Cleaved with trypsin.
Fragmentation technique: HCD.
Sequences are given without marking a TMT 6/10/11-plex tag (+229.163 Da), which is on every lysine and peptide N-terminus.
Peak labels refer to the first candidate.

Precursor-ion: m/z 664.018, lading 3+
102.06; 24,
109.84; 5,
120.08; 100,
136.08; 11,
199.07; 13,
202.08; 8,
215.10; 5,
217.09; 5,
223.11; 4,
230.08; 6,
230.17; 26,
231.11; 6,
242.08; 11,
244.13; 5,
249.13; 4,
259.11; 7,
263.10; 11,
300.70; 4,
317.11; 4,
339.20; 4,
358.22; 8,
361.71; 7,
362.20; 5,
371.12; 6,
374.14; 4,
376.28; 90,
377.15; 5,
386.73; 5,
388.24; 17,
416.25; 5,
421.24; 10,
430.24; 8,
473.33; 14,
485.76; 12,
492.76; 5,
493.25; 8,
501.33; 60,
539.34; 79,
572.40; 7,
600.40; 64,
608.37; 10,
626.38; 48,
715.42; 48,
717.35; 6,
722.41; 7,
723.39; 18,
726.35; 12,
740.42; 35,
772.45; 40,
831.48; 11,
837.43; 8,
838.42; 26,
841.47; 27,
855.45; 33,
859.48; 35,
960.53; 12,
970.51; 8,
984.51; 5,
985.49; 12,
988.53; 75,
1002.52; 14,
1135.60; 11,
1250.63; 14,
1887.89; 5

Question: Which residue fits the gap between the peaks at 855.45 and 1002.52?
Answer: The difference is 147.07, which corresponds to phenylalanine (F), residue mass 147.07.

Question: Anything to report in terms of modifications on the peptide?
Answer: No.

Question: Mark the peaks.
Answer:
y1 376.28
y2 539.34
y3 626.38
y4 740.42
y5 855.45
y6 1002.52
b2 388.24
b3 501.33
b4 600.40
b5 715.42
b6 772.45
b7 859.48
b8 988.53
b9 1135.60
b10 1250.63
y3-H2O 608.37
y4-H2O 722.41
y4-NH3 723.39
y4-H2O^2 361.71
y4-NH3^2 362.20
y5-H2O 837.43
y5-NH3 838.42
y6-H2O 984.51
y6-NH3 985.49
y6-H2O^2 492.76
y6-NH3^2 493.25
b7-H2O 841.47
b8-H2O 970.51
a3 473.33
a4 572.40
a7 831.48
a8 960.53
internal SE-H2O 199.07
internal NS 202.08
internal VD 215.10
internal SE 217.09
internal DN 230.08
internal FD 263.10
internal DNS 317.11
internal FDN 377.15
E immonium 102.06
F immonium 120.08
Y immonium 136.08
cleaved tag 230.17

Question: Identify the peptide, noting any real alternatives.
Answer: {"GTLVDGSEFDNSYK": "99%"}

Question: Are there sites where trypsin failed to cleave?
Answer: None.

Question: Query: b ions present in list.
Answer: b2, b3, b4, b5, b6, b7, b8, b9 and b10.

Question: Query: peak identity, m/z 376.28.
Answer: Identity of m/z 376.28: y1 - the last residue (K), charge 1+.